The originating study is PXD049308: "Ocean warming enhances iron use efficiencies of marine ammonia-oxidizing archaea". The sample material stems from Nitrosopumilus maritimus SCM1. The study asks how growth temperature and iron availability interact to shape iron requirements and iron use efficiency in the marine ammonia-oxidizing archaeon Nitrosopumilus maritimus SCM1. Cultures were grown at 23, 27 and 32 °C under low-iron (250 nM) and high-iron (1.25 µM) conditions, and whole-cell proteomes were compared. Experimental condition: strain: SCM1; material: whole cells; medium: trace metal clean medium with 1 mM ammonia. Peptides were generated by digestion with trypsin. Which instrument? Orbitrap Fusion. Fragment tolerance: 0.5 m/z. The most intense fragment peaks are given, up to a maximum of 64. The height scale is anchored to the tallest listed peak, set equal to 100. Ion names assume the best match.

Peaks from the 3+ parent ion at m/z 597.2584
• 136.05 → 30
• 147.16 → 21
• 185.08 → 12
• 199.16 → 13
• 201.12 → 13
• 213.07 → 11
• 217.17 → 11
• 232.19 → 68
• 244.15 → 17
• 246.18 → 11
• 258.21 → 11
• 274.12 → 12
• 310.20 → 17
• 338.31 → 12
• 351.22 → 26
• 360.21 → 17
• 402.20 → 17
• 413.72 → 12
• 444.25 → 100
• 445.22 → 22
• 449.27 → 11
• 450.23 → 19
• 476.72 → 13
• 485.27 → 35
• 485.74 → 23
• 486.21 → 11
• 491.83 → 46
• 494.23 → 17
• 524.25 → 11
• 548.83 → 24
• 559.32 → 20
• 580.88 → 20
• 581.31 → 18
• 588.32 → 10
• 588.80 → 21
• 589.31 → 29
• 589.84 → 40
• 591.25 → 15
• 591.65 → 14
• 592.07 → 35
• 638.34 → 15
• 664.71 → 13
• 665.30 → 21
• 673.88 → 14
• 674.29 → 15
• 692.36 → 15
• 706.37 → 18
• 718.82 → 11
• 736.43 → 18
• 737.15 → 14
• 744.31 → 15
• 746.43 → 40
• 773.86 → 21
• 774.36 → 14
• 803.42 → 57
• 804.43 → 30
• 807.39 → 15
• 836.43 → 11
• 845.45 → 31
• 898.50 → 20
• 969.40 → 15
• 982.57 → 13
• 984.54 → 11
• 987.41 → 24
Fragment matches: 232.19 [y2+ +GR] | 444.25 [y4+ +PD] | 559.32 [y5+ +D] | 706.37 [y6+ +F] | 803.42 [y7+ +P] | 402.20 [y7++] | 692.36 [y12++] | 773.86 [y13++ +Y] | 244.15 [b2+ +EN] | 987.41 [b8+] | 494.23 [b8++] | 673.88 [b11++ +PFD] | 969.40 [b8-H2O+] | 485.27 [b8-H2O++] | 136.05 [immonium Y] | 445.22 [y4+ M+1] | 804.43 [y7+ M+1]
Ranking: {"ENYGDRHDPFDPDGR": "high"}
Formula: C75H104N24O28; Calculated mass: 1788.7452 Da; Mass error: +4.6 ppm; Share of listed intensity explained: 38%; Cleavages seen: 7 of 14; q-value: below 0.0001; Organism: Nitrosopumilus maritimus; Observed mass: 1788.753 Da; Residues whose order the peaks leave open: E1-N2, G4-D8, P12-D13, G14-R15